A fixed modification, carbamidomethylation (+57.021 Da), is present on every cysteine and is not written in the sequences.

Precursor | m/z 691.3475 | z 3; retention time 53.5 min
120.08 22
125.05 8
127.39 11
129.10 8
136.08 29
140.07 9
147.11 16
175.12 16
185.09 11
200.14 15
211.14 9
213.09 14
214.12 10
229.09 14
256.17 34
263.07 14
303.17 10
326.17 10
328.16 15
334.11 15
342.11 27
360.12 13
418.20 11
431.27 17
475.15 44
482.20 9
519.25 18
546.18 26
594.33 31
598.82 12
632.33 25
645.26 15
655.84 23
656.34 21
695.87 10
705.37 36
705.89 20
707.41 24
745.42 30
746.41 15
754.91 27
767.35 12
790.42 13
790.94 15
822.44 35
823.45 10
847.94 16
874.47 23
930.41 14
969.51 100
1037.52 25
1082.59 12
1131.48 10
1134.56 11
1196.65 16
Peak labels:
- y1, 175.12
- y4, 431.27
- y5, 594.33
- y6, 707.41
- y7, 822.44
- y8, 969.51
- y9, 1082.59
- y10, 1196.65
- y10++, 598.82
- y11++, 655.84
- y12++, 705.37
- y13++, 754.91
- y14++, 790.42
- y15++, 847.94
- y13-NH3++, 746.41
- b2-H2O, 213.09
- b3-H2O, 360.12
- b4-H2O, 475.15
- b5-H2O, 546.18
- b6-H2O, 645.26
- internal VN, 214.12
- internal NN, 229.09
- internal M(+15.99)D, 263.07
- internal VNN, 328.16
- immonium F, 120.08
- immonium Y, 136.08
Candidate peptides: {"ETM(+15.99)DAVVNNIFDLYAGKR": 0.90}
Chemical formula: C90H142N24O30S
Theoretical neutral mass: 2071.0044 Da
Error: +7.8 ppm
Bonds covered: 13 of 17
Species: Caenorhabditis elegans
Precursor neutral mass: 2071.021 Da
Order not fixed by the main ion series: E1-M3, A15-K17

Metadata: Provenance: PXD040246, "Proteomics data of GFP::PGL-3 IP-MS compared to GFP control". The biological source of the sample is Caenorhabditis elegans. The sample: material: embryos; treatment: heat stress (26 °C); extract: GFP-Trap immunoprecipitation. enzyme=trypsin. Data were collected with HCD fragmentation on Orbitrap Exploris 480.